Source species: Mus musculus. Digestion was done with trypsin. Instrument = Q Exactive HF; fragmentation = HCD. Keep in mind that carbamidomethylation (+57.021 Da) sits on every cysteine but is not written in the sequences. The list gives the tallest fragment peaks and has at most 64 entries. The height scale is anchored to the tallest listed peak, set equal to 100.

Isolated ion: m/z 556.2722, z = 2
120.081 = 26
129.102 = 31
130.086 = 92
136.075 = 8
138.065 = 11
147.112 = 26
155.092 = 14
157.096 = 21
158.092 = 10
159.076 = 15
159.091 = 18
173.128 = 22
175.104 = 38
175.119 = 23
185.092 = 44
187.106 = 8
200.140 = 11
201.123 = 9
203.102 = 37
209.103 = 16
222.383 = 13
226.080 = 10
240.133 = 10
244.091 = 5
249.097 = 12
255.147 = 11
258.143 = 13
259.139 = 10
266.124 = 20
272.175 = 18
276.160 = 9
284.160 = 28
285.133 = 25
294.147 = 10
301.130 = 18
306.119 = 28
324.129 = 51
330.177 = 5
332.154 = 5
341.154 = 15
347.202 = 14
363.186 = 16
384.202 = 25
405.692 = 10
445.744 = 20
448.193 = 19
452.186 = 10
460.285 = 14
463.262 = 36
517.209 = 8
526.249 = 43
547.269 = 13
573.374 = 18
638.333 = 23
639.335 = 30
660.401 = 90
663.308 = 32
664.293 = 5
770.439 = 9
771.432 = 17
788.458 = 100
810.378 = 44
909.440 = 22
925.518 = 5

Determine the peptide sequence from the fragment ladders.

Neutral mass 1110.530 Da (precursor m/z 556.2722, 2+).

y series, reading in from the C-terminus, initial value water plus a proton (19.018):
y1 147.112: +128.094 = K
y3 363.186: +216.074 = tentatively D + T, or E + S, order unknown
y4 526.249: +163.063 = Y
y5 663.308: +137.059 = H
y6 810.378: +147.070 = F
y7 909.440: +99.062 = V
From the last y ion to the intact peptide (MH+): 202.10 = tentatively A + M, or T + T, order unknown

These singly charged ions give only part of the sequence: <gap 202.10>VFHY<gap 216.074>K.

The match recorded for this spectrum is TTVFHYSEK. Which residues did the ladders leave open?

202.10: TT, 202.095 by calculation
216.074: SE, 216.075 by calculation
The whole peptide comes to 1110.535 Da, against 1110.530 measured.

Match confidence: secure, 99%
Ions assigned:
147.112 → y1
363.186 → y3
526.249 → y4
663.308 → y5
332.154 → y5++
810.378 → y6
405.692 → y6++
909.440 → y7
203.102 → b2
129.102 → y1-H2O
130.086 → y1-NH3
258.143 → y2-H2O
185.092 → b2-H2O
284.160 → b3-H2O
547.269 → p-H2O++
384.202 → int. VFH
448.193 → int. FHY
120.081 → imm. F
136.075 → imm. Y
Further peaks fit a co-eluting peptide: DAHQSLLATR/2 at m/z 556.29, with y1 175.119, b3 324.129, y3 347.202, b4 452.186, y4 460.285, y5 573.374, y6 660.401, y7 788.458, y8 925.518